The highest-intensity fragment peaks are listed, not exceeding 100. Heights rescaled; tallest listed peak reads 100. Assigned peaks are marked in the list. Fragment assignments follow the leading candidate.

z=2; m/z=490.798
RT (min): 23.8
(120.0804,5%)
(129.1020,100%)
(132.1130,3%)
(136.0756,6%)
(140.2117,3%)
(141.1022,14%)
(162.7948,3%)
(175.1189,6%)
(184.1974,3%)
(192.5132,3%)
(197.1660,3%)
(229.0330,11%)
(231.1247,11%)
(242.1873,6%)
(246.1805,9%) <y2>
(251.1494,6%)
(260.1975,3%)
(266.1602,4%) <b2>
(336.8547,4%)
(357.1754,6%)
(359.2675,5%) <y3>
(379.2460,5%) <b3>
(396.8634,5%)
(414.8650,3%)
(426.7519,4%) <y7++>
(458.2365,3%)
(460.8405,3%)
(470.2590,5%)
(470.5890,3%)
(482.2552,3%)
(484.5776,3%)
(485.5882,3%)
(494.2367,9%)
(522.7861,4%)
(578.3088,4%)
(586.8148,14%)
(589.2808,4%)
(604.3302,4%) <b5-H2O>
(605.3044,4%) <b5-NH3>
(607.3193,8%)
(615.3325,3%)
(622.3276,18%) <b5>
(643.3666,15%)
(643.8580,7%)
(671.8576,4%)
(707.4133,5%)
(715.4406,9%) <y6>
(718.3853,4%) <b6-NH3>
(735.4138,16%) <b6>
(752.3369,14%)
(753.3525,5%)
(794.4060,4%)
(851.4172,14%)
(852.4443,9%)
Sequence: KHLQDIKV
Est. probability: 0.99
Alternative assignments: none
Formula: C44H77N13O12; Share of listed intensity explained: 19%; Bond coverage: 5 of 7; Source protein: Nucleosome assembly protein 1-like 4 (NAP1L4, Q99733); Neutral mass: 979.581 Da

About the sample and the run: The sample derives from Homo sapiens. Proteolysis: Lys-N. Measured on Orbitrap Eclipse (HCD).